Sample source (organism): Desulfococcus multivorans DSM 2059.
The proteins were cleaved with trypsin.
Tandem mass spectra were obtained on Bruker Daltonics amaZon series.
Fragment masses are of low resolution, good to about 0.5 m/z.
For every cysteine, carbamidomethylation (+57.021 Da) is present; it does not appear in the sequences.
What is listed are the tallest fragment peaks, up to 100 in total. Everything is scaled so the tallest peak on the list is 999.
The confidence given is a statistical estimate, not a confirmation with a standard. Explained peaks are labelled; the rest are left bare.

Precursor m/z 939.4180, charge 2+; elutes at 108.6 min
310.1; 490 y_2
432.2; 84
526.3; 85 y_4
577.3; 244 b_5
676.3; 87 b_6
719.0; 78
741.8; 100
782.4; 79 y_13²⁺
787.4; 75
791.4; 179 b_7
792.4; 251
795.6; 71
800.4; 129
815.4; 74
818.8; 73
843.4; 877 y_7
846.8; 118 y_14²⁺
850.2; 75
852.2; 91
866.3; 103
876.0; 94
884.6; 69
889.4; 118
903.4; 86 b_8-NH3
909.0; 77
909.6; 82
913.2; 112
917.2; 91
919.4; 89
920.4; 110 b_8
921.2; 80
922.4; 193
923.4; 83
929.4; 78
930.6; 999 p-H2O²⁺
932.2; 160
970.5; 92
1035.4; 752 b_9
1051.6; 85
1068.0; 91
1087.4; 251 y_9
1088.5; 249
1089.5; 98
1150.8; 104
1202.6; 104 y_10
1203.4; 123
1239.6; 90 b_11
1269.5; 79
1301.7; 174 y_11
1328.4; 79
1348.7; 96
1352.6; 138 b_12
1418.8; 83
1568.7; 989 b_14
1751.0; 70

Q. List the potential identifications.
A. GKEFDVDEDGFITDYK (99%)

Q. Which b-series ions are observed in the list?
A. b5, b6, b7, b8, b9, b11, b12 and b14.

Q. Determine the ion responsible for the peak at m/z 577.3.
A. The signal at m/z 577.3 is annotated b_5: the first 5 residues (GKEFD), charge 1+.